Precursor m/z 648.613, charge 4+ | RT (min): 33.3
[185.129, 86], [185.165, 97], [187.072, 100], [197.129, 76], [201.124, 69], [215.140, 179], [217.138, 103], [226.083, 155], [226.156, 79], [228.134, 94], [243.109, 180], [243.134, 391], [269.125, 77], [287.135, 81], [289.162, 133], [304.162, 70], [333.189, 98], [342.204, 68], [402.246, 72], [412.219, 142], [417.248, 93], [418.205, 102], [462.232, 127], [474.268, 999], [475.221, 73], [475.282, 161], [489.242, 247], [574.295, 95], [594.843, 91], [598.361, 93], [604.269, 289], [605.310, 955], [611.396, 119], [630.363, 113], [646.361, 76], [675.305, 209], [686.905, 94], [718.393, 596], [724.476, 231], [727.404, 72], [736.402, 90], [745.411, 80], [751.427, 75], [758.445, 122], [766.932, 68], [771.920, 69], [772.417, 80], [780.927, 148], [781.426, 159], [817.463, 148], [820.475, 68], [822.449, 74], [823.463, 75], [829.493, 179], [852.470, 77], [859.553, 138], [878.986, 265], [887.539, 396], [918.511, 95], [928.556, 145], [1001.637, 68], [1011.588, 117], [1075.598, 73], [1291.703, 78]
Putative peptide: IEVQKEIVQHSPTALTVIMGLER - confident
PTMs: none | Chemical formula: C114H195N31O35S | Calculated monoisotopic mass: 2590.4153 Da | Cleavages seen: 14 of 22 | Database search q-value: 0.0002 | Protein match: Band 7 domain-containing protein (NITMOv2_1147, A0A0K2G9F0) | Residues: 244-266 | Protein's organism: Nitrospira moscoviensis | Observed mass: 2590.423 Da
What each peak is: 304.162: y2, 417.248: y3, 474.268: y4, 605.310: y5, 718.393: y6, 817.463: y7, 918.511: y8, 243.134: b2, 342.204: b3, 598.361: b5, 727.404: b6, 1291.703: b11, 646.361: b11 2+, 745.411: b13 2+, 780.927: b14 2+, 287.135: y2-NH3, 823.463: b7-NH3, 736.402: b13-H2O 2+, 771.920: b14-H2O 2+, 772.417: b14-NH3 2+, 878.986: b16-H2O 2+, 215.140: a2, 185.129: internal-AL, 201.124: internal-TV, 228.134: internal-VQ, 781.426: b14 2+ iso1
Likely interfering peptide: NQTTELALM(+15.99)VAEKVVQR (3+), giving 243.109: b2, 402.246: y3, 829.493: y7, 928.556: y8, 1075.598: y9

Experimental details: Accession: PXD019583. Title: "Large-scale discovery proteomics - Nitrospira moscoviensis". organism=Nitrospira moscoviensis. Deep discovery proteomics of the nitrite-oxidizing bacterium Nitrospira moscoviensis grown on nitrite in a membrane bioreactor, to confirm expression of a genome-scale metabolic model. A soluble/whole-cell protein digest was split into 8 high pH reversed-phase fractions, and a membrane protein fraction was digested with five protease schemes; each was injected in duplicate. The sample: strain: M-1; genome: NZ_CP011801.1; material: cells; medium: NOB mineral salts medium with nitrite; setting: membrane bioreactor, steady state; extract: membrane protein fraction (DDM solubilised). Protein cleavage by trypsin. The mass spectrometer was Q Exactive.